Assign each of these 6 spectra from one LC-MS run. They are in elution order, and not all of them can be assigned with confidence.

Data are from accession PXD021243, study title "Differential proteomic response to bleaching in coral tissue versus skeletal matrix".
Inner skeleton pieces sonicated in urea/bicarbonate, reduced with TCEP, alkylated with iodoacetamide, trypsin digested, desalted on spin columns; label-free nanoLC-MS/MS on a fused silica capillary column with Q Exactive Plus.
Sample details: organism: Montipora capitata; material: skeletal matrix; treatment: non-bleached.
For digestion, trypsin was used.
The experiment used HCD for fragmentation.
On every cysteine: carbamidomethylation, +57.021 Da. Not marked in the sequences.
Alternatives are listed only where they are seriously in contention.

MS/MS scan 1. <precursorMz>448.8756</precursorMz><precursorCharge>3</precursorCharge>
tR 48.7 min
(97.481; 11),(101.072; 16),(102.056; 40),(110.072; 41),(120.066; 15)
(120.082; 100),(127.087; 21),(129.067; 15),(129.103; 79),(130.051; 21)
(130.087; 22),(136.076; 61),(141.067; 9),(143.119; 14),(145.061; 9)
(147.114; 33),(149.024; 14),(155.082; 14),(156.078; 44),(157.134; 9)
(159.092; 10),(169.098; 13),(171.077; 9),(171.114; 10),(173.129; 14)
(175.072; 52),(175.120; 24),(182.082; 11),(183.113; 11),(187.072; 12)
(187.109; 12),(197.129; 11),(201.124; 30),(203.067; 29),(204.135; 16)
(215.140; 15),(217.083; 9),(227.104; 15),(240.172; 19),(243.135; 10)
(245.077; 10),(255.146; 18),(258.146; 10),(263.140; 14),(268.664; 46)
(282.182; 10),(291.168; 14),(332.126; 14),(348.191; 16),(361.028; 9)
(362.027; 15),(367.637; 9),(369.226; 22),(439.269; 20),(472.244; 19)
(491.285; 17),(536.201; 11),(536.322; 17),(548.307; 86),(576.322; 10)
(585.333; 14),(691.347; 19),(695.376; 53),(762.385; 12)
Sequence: QEYDESGPAIVH
Conf.: 70%
Precursor neutral mass: 1343.605 Da
Interpreted peaks:
(97.481; 11) none,(101.072; 16) a1,(102.056; 40) imm(E),(110.072; 41) imm(H),(120.066; 15) none
(120.082; 100) none,(127.087; 21) none,(129.067; 15) none,(129.103; 79) none,(130.051; 21) none
(130.087; 22) none,(136.076; 61) imm(Y),(141.067; 9) none,(143.119; 14) none,(145.061; 9) none
(147.114; 33) none,(149.024; 14) none,(155.082; 14) none,(156.078; 44) y1,(157.134; 9) none
(159.092; 10) none,(169.098; 13) none,(171.077; 9) none,(171.114; 10) none,(173.129; 14) none
(175.072; 52) none,(175.120; 24) none,(182.082; 11) none,(183.113; 11) none,(187.072; 12) none
(187.109; 12) none,(197.129; 11) none,(201.124; 30) none,(203.067; 29) none,(204.135; 16) none
(215.140; 15) none,(217.083; 9) none,(227.104; 15) none,(240.172; 19) none,(243.135; 10) none
(245.077; 10) none,(255.146; 18) y2,(258.146; 10) none,(263.140; 14) none,(268.664; 46) y5++
(282.182; 10) none,(291.168; 14) none,(332.126; 14) none,(348.191; 16) none,(361.028; 9) none
(362.027; 15) none,(367.637; 9) none,(369.226; 22) none,(439.269; 20) y4,(472.244; 19) none
(491.285; 17) none,(536.201; 11) b4,(536.322; 17) y5,(548.307; 86) none,(576.322; 10) none
(585.333; 14) none,(691.347; 19) none,(695.376; 53) none,(762.385; 12) none

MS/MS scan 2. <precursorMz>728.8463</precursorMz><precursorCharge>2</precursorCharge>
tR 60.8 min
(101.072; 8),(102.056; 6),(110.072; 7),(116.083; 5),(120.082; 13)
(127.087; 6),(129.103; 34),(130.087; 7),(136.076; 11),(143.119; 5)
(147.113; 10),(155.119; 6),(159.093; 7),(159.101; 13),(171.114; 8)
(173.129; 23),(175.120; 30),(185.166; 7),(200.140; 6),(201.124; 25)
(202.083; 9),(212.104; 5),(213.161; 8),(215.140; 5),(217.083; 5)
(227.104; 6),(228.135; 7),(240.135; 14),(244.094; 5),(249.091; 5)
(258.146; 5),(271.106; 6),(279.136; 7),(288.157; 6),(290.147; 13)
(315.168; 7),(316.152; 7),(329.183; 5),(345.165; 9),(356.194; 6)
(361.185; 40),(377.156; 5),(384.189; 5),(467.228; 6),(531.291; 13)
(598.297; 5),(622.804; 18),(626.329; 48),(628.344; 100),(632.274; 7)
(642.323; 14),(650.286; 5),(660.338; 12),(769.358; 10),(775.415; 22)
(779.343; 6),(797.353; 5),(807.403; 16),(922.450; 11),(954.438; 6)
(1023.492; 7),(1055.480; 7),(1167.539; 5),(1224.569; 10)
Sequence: LSGGSTM[Oxidation]YPGISDR
Conf.: 95%
Lower-ranked matches: LSGGSTMYP[Oxidation]GISDR - 5%
The fragments leave the site open.
Molecular formula: C60H97N17O23S; Backbone bonds with an ion: 8 of 13; Precursor neutral mass: 1455.678 Da; Order not fixed by the main ion series: L1-S2, Y8-S12
Interpreted peaks, taking the likeliest candidate:
(101.072; 8) none,(102.056; 6) none,(110.072; 7) none,(116.083; 5) none,(120.082; 13) none
(127.087; 6) none,(129.103; 34) none,(130.087; 7) none,(136.076; 11) imm(Y),(143.119; 5) none
(147.113; 10) none,(155.119; 6) none,(159.093; 7) none,(159.101; 13) none,(171.114; 8) none
(173.129; 23) a2,(175.120; 30) y1,(185.166; 7) none,(200.140; 6) none,(201.124; 25) b2
(202.083; 9) SGG internal,(212.104; 5) none,(213.161; 8) none,(215.140; 5) none,(217.083; 5) none
(227.104; 6) none,(228.135; 7) none,(240.135; 14) b3-H2O,(244.094; 5) none,(249.091; 5) none
(258.146; 5) b3,(271.106; 6) none,(279.136; 7) none,(288.157; 6) none,(290.147; 13) y2
(315.168; 7) b4,(316.152; 7) ISD internal,(329.183; 5) none,(345.165; 9) none,(356.194; 6) none
(361.185; 40) none,(377.156; 5) none,(384.189; 5) b5-H2O,(467.228; 6) none,(531.291; 13) none
(598.297; 5) none,(622.804; 18) none,(626.329; 48) y6-H2O,(628.344; 100) none,(632.274; 7) b7-H2O
(642.323; 14) none,(650.286; 5) b7,(660.338; 12) none,(769.358; 10) none,(775.415; 22) none
(779.343; 6) none,(797.353; 5) none,(807.403; 16) y7,(922.450; 11) none,(954.438; 6) y8
(1023.492; 7) none,(1055.480; 7) y9,(1167.539; 5) b12,(1224.569; 10) none

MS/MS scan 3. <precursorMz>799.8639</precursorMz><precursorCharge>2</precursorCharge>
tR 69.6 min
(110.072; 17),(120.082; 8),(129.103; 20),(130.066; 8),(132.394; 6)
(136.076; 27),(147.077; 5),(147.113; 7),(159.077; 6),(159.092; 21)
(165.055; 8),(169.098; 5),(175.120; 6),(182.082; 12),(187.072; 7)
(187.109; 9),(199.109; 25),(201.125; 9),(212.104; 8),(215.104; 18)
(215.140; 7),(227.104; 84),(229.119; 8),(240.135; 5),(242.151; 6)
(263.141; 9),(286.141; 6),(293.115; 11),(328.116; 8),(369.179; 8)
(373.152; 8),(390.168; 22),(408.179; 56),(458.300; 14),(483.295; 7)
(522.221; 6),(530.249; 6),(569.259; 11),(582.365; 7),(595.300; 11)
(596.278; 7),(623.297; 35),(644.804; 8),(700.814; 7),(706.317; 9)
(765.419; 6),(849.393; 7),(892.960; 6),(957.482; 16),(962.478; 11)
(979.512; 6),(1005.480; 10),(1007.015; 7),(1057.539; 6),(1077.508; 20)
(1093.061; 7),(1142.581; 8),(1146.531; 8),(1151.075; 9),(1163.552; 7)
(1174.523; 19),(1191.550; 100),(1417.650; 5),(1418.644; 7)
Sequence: GEWIHPEIDNPEY
Conf.: 99%
Molecular formula: C73H99N17O24; Backbone bonds with an ion: 9 of 12; Precursor neutral mass: 1597.713 Da; Order not fixed by the main ion series: G1-E2, I4-H5, P6-E7
Interpreted peaks:
(110.072; 17) imm(H),(120.082; 8) none,(129.103; 20) none,(130.066; 8) none,(132.394; 6) none
(136.076; 27) imm(Y),(147.077; 5) none,(147.113; 7) none,(159.077; 6) a2,(159.092; 21) imm(W)
(165.055; 8) none,(169.098; 5) none,(175.120; 6) none,(182.082; 12) y1,(187.072; 7) b2
(187.109; 9) none,(199.109; 25) PE-CO internal,(201.125; 9) ID-CO internal,(212.104; 8) NP internal,(215.104; 18) none
(215.140; 7) none,(227.104; 84) PE internal,(229.119; 8) ID internal,(240.135; 5) none,(242.151; 6) none
(263.141; 9) none,(286.141; 6) none,(293.115; 11) y2-H2O,(328.116; 8) none,(369.179; 8) none
(373.152; 8) b3,(390.168; 22) y3-H2O,(408.179; 56) y3,(458.300; 14) none,(483.295; 7) none
(522.221; 6) y4,(530.249; 6) b9-H2O++,(569.259; 11) PEIDN internal,(582.365; 7) none,(595.300; 11) a5
(596.278; 7) b10++,(623.297; 35) b5,(644.804; 8) b11++,(700.814; 7) b12-NH3++,(706.317; 9) none
(765.419; 6) none,(849.393; 7) b7,(892.960; 6) none,(957.482; 16) none,(962.478; 11) b8
(979.512; 6) none,(1005.480; 10) none,(1007.015; 7) none,(1057.539; 6) none,(1077.508; 20) b9
(1093.061; 7) none,(1142.581; 8) none,(1146.531; 8) none,(1151.075; 9) none,(1163.552; 7) a10
(1174.523; 19) b10-NH3,(1191.550; 100) b10,(1417.650; 5) b12,(1418.644; 7) b12 isotope

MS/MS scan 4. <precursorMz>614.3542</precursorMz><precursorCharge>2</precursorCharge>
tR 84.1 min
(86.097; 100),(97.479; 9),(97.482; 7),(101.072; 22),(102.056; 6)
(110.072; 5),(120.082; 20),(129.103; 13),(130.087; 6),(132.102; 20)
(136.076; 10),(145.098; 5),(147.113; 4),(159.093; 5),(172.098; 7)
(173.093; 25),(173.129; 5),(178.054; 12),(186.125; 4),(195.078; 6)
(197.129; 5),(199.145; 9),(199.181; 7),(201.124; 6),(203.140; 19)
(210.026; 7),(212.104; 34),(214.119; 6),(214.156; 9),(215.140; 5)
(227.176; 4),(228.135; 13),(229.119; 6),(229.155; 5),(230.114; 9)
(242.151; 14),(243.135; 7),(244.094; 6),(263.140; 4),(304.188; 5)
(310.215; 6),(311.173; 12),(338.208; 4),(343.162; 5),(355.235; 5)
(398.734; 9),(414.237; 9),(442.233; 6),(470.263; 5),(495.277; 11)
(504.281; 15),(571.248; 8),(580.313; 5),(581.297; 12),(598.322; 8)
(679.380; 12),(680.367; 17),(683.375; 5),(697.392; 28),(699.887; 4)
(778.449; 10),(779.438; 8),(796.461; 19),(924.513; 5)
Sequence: QLIDQVVQTAL
Conf.: 99%
Molecular formula: C54H94N14O18; Backbone bonds with an ion: 9 of 10; Precursor neutral mass: 1226.694 Da; Order not fixed by the main ion series: Q1-L2
Interpreted peaks:
(86.097; 100) imm(L/I),(97.479; 9) none,(97.482; 7) none,(101.072; 22) a1,(102.056; 6) none
(110.072; 5) none,(120.082; 20) none,(129.103; 13) none,(130.087; 6) none,(132.102; 20) y1
(136.076; 10) none,(145.098; 5) TA-CO internal,(147.113; 4) none,(159.093; 5) none,(172.098; 7) none
(173.093; 25) TA internal,(173.129; 5) none,(178.054; 12) none,(186.125; 4) none,(195.078; 6) none
(197.129; 5) none,(199.145; 9) VV internal,(199.181; 7) LI-CO internal,(201.124; 6) ID-CO internal,(203.140; 19) y2
(210.026; 7) none,(212.104; 34) QT-H2O internal,(214.119; 6) none,(214.156; 9) a2,(215.140; 5) none
(227.176; 4) LI internal,(228.135; 13) QV internal,(229.119; 6) ID internal,(229.155; 5) none,(230.114; 9) QT internal
(242.151; 14) b2,(243.135; 7) none,(244.094; 6) DQ internal,(263.140; 4) none,(304.188; 5) y3
(310.215; 6) none,(311.173; 12) none,(338.208; 4) b3-NH3,(343.162; 5) DQV internal,(355.235; 5) b3
(398.734; 9) none,(414.237; 9) y4-H2O,(442.233; 6) DQVV internal,(470.263; 5) b4,(495.277; 11) none
(504.281; 15) none,(571.248; 8) none,(580.313; 5) b5-H2O,(581.297; 12) b5-NH3,(598.322; 8) b5
(679.380; 12) b6-H2O,(680.367; 17) b6-NH3,(683.375; 5) none,(697.392; 28) b6,(699.887; 4) none
(778.449; 10) b7-H2O,(779.438; 8) b7-NH3,(796.461; 19) b7,(924.513; 5) b8

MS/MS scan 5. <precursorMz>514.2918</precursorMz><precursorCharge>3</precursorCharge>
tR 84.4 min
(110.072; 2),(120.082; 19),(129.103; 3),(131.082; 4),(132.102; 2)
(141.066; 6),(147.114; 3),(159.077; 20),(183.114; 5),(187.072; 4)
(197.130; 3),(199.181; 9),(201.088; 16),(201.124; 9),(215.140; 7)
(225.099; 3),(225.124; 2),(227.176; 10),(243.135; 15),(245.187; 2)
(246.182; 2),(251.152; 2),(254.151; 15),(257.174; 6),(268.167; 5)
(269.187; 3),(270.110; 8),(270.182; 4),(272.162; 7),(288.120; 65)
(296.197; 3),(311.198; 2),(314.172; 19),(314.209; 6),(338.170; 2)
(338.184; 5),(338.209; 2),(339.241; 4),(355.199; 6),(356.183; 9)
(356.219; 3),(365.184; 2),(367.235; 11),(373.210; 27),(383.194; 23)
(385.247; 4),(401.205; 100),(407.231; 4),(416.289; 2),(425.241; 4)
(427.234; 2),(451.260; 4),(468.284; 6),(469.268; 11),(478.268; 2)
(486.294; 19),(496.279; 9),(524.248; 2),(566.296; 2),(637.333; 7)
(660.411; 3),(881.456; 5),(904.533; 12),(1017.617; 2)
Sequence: ADLSHLPFFPGLVK
Conf.: 95%
Molecular formula: C75H113N17O18; Backbone bonds with an ion: 8 of 13; Precursor neutral mass: 1539.854 Da; Order not fixed by the main ion series: A1-D2, L3-H5, P7-F8, G11-L12
Interpreted peaks:
(110.072; 2) imm(H),(120.082; 19) imm(F),(129.103; 3) y1-H2O,(131.082; 4) none,(132.102; 2) none
(141.066; 6) none,(147.114; 3) y1,(159.077; 20) a2,(183.114; 5) none,(187.072; 4) b2
(197.130; 3) none,(199.181; 9) none,(201.088; 16) none,(201.124; 9) none,(215.140; 7) none
(225.099; 3) none,(225.124; 2) none,(227.176; 10) none,(243.135; 15) none,(245.187; 2) none
(246.182; 2) y2,(251.152; 2) none,(254.151; 15) none,(257.174; 6) y5++,(268.167; 5) none
(269.187; 3) none,(270.110; 8) none,(270.182; 4) none,(272.162; 7) a3,(288.120; 65) none
(296.197; 3) none,(311.198; 2) none,(314.172; 19) none,(314.209; 6) none,(338.170; 2) none
(338.184; 5) none,(338.209; 2) none,(339.241; 4) none,(355.199; 6) none,(356.183; 9) none
(356.219; 3) none,(365.184; 2) none,(367.235; 11) none,(373.210; 27) none,(383.194; 23) none
(385.247; 4) none,(401.205; 100) none,(407.231; 4) none,(416.289; 2) y4,(425.241; 4) none
(427.234; 2) none,(451.260; 4) none,(468.284; 6) none,(469.268; 11) none,(478.268; 2) none
(486.294; 19) none,(496.279; 9) none,(524.248; 2) b5,(566.296; 2) none,(637.333; 7) b6
(660.411; 3) y6,(881.456; 5) b8,(904.533; 12) y8,(1017.617; 2) y9

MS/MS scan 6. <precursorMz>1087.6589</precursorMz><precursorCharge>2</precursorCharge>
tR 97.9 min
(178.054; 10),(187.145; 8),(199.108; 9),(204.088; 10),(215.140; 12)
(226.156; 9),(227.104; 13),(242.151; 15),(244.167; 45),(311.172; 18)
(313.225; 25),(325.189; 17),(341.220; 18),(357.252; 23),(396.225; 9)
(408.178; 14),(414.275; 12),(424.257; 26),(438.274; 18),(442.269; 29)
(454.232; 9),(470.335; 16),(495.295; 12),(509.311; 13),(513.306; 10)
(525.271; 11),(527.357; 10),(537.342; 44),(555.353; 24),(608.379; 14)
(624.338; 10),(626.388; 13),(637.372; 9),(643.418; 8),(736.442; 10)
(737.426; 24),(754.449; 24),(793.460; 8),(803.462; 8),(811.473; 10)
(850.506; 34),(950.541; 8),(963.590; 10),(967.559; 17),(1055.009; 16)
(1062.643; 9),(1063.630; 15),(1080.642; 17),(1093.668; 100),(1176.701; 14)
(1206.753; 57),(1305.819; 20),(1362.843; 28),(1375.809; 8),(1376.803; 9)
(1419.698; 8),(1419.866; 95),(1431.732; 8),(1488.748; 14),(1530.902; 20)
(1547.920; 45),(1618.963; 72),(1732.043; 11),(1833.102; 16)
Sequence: none found
Precursor neutral mass: 2173.303 Da